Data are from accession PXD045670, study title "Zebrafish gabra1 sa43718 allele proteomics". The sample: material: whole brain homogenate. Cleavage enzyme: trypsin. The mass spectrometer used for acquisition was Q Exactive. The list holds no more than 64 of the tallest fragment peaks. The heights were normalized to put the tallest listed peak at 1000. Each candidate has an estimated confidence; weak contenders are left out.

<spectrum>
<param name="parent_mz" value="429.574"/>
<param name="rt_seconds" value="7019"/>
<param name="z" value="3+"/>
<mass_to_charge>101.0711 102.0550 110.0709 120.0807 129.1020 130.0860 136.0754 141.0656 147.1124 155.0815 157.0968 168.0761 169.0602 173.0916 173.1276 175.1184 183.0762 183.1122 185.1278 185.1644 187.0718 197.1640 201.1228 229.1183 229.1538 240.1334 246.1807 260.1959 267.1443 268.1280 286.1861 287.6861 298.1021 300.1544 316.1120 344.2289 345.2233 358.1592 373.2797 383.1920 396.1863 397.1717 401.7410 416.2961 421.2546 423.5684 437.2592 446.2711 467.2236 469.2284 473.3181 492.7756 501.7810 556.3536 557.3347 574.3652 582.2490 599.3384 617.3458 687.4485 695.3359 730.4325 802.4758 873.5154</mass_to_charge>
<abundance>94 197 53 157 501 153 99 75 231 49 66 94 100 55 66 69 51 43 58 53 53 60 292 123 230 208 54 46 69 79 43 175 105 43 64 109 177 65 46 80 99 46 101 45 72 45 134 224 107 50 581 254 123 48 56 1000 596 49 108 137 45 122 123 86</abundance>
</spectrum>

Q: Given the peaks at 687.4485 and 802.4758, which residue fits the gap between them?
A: The step is 115.0273; aspartate (D) has residue mass 115.0269 and matches it.

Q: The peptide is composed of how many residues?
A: 12 residues long.

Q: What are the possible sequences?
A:
* QGVEADITGLRK - 0.99

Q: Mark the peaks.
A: a1 = 101.0711 | imm(E) = 102.0550 | y1-H2O = 129.1020 | y1-NH3 = 130.0860 | y1 = 147.1124 | int. GV = 157.0968 | b2-H2O = 168.0761 | b2-NH3 = 169.0602 | int. AD = 187.0718 | int. VE-CO = 201.1228 | int. VE = 229.1183 | b3-H2O = 267.1443 | b3-NH3 = 268.1280 | y2-NH3 = 286.1861 | y5++ = 287.6861 | int. EAD-H2O = 298.1021 | int. VEA = 300.1544 | int. EAD = 316.1120 | y6++ = 344.2289 | b4-H2O = 396.1863 | b4-NH3 = 397.1717 | y7++ = 401.7410 | y3 = 416.2961 | prec-H2O+++ = 423.5684 | y8++ = 437.2592 | b5-H2O = 467.2236 | y4 = 473.3181 | y9-H2O++ = 492.7756 | y9++ = 501.7810 | y5-H2O = 556.3536 | y5-NH3 = 557.3347 | y5 = 574.3652 | b6-H2O = 582.2490 | y6 = 687.4485 | b7-H2O = 695.3359 | y7 = 802.4758 | y8 = 873.5154

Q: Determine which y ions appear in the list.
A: y1, y3, y4, y5, y6, y7, y8 and y9.

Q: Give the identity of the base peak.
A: What appears at m/z 574.3652 is y5, namely the last 5 residues (TGLRK), charge 1+.

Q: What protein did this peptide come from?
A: Keratin, type I cytoskeletal 18 (krt18, Q7ZTS4), residues 180 to 191 (other genes whose proteins hold it: 1).

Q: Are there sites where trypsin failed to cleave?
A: Cleavage was missed after R11, for a total of 1.